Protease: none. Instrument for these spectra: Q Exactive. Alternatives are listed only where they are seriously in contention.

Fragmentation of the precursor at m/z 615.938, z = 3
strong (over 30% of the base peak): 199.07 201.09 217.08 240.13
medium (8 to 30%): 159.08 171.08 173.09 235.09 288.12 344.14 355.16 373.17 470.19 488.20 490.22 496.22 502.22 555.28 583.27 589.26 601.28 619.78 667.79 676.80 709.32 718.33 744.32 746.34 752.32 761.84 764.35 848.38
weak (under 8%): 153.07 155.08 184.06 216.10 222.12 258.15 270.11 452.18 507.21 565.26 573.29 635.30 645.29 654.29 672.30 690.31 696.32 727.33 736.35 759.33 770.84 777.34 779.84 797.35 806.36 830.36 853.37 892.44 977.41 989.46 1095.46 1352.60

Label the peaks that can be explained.
y2 +ES 235.09 | b2 +EK 258.15 | b3 +D 373.17 | b4 +D 488.20 | b5 +L 601.28 | b6 +Y 764.35 | b7 +K 892.44 | b11²⁺ 619.78 | b12 +N 1352.60 | b12²⁺ 676.80 | b13²⁺ +T 727.33 | b14²⁺ +S 770.84 | b15²⁺ +A 806.36 | y2-H2O 217.08 | y3-H2O 288.12 | b2-H2O 240.13 | b3-H2O 355.16 | b4-H2O 470.19 | b5-H2O 583.27 | b6-H2O 746.34 | b8-H2O 989.46 | b12-H2O²⁺ 667.79 | b14-H2O²⁺ 761.84 | b15-H2O²⁺ 797.35 | a5 573.29 | a6 736.35 | SA internal 159.08 | AE-CO internal 173.09 | AE internal 201.09 | NT internal 216.10 | DDL internal 344.14 | DDLY internal 507.21

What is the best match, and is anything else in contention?
EKDDLYKDSSGNTSAES
Probability correct: 99%

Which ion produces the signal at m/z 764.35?
Assignment for m/z 764.35: b6, i.e. the first 6 residues (EKDDLY), charge 1+.

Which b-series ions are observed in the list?
b2, b3, b4, b5, b6, b7, b11, b12, b13, b14 and b15.

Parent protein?
Trans-Golgi network integral membrane protein 1 (Tgoln1, Q62313, Mus musculus), residues 282 to 298; number of other genes with the same peptide: 1.

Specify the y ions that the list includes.
y2.